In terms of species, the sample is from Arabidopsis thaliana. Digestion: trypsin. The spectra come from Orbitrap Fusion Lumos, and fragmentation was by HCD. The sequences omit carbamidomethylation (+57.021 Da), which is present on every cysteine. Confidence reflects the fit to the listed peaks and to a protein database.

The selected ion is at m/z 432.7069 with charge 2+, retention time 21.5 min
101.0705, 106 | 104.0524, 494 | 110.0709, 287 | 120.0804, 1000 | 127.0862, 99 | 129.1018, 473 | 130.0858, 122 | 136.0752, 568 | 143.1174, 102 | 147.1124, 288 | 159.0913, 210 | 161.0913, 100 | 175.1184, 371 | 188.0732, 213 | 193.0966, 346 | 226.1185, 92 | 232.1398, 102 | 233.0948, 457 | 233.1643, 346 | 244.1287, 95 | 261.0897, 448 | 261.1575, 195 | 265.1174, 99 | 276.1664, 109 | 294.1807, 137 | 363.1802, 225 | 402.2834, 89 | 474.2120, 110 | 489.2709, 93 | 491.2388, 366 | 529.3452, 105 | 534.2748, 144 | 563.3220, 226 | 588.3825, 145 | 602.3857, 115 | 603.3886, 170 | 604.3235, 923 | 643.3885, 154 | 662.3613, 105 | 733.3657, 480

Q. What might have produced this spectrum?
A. MELQMGR, 99%

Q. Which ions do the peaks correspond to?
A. 175.1184 y1, 232.1398 y2, 363.1802 y3, 491.2388 y4, 604.3235 y5, 733.3657 y6, 261.0897 b2, 474.2120 y4-17, 233.0948 a2, 101.0705 Q immonium, 104.0524 M immonium

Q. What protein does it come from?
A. Cyclase-associated protein 1 (CAP1, O65902), residues 319 to 325 (shared; other genes: 2).

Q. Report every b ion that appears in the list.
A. b2.